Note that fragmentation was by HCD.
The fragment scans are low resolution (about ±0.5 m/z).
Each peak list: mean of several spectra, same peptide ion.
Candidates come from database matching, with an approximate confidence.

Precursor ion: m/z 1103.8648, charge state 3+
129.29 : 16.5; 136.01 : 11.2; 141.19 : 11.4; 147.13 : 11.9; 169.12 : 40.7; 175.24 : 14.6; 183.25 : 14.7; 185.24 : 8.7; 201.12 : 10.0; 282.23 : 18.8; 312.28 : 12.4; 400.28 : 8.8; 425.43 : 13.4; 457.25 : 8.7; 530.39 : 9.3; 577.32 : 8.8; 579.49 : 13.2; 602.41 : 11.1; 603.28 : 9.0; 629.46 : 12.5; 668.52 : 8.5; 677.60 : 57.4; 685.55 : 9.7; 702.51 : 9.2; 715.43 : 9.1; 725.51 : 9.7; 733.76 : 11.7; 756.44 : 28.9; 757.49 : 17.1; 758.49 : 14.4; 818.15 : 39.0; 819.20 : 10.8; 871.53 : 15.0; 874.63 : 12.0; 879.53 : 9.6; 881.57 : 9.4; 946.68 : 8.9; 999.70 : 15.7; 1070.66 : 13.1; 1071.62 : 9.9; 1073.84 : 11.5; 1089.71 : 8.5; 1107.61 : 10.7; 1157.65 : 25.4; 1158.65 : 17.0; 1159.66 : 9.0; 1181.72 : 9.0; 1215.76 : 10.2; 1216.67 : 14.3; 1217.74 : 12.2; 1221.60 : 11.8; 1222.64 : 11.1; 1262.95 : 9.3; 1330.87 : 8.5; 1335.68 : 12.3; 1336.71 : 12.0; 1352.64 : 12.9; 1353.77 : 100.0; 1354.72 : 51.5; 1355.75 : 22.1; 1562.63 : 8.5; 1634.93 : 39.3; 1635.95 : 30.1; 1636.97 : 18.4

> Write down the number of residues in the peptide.
Length: 30 residues.

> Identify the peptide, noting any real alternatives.
VSLEEAM[Oxidation]NTDDMPLIPALPVSAQDAMEIHR (85%); or VSLEEAMNTDDM[Oxidation]PLIPALPVSAQDAMEIHR (10%)
The peaks do not settle the modification site.

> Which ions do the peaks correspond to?
* 169.12 = b(2)-H2O
* 175.24 = y(1)
* 282.23 = b(3)-H2O
* 312.28 = y(2)
* 425.43 = y(3)
* 530.39 = a(5)
* 579.49 = y(10) 2+
* 629.46 = b(6)
* 677.60 = y(12) 2+
* 685.55 = y(5)
* 756.44 = y(6)
* 757.49 = y(6) isotope
* 818.15 = y(15) 2+
* 871.53 = y(7)
* 874.63 = y(16) 2+
* 999.70 = y(8)
* 1070.66 = y(9)
* 1071.62 = y(9) isotope
* 1157.65 = y(10)
* 1158.65 = y(10) isotope
* 1221.60 = b(11)
* 1222.64 = b(11) isotope
* 1335.68 = b(12)-NH3 or y(12)-H2O
* 1352.64 = b(12)
* 1353.77 = y(12)
* 1354.72 = y(12) isotope
* 1562.63 = y(28) 2+ or b(14)
* 1634.93 = y(15)
* 1635.95 = y(15) isotope

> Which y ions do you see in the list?
y1, y2, y3, y5, y6, y7, y8, y9, y10, y12, y15 and y16.